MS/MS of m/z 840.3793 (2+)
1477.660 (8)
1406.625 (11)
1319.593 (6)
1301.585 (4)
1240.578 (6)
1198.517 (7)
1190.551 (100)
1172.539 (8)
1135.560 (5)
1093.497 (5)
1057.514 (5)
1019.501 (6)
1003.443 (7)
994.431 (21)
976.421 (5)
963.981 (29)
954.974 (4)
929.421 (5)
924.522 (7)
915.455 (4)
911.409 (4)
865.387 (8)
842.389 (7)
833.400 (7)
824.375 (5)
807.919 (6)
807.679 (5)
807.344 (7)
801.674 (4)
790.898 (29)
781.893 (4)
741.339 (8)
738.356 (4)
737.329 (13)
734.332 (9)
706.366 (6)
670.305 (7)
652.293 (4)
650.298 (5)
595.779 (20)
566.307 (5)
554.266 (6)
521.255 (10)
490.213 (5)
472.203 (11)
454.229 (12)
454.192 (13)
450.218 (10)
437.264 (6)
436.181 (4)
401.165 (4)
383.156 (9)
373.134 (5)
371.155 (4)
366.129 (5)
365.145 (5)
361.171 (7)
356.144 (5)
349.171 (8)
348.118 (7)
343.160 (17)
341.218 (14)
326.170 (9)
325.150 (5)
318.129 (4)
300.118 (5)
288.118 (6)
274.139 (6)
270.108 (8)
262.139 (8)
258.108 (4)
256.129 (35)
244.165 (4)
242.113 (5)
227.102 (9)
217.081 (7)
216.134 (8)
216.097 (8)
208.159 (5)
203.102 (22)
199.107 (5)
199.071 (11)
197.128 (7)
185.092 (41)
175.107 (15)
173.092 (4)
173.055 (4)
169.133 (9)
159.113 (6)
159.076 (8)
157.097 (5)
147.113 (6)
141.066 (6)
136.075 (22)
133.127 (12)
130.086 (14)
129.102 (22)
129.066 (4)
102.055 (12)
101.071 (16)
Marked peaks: 262.139 (y2), 349.171 (y3), 450.218 (y4), 521.255 (y5), 650.298 (y6), 737.329 (y7), 865.387 (y8), 994.431 (y9), 1093.497 (y10), 1190.551 (y11), 595.779 (y11^2), 1319.593 (y12), 1406.625 (y13), 1477.660 (y14), 203.102 (b2), 274.139 (b3), 361.171 (b4), 490.213 (b5), 976.421 (y9-H2O), 1172.539 (y11-H2O), 1301.585 (y12-H2O), 185.092 (b2-H2O), 256.129 (b3-H2O), 343.160 (b4-H2O), 472.203 (b5-H2O), 175.107 (a2), 141.066 (internal-AS-H2O), 159.076 (internal-AS), 169.133 (internal-PV-CO), 173.092 (internal-TA), 197.128 (internal-PV), 199.071 (internal-SE-H2O), 199.107 (internal-EP-CO), 216.097 (internal-QS), 216.134 (internal-SK), 217.081 (internal-SE), 227.102 (internal-EP), 258.108 (internal-EQ), 270.108 (internal-ASE-H2O), 288.118 (internal-ASE), 326.170 (internal-EPV), 454.229 (internal-PVEQ), 670.305 (internal-PVEQSE), 101.071 (immonium Q), 102.055 (immonium E)
Peptide: TTASEPVEQSEATSKD (90%)
PTMs: none; Molecular formula: C67H110N18O32; Calculated monoisotopic mass: 1678.7534 Da; Mass error: -5.5 ppm; Source protein: Pre-mRNA-splicing regulator WTAP (WTAP, Q15007); Order not shown by the fragments: K15-D16

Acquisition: The origin of the sample is Homo sapiens. Recorded for this sample: material: T lymphocyte nuclei; extract: TiO2 phosphopeptide enrichment; silac mix: resting vs IL-2 stimulated 5 min. The fragmentation method was HCD.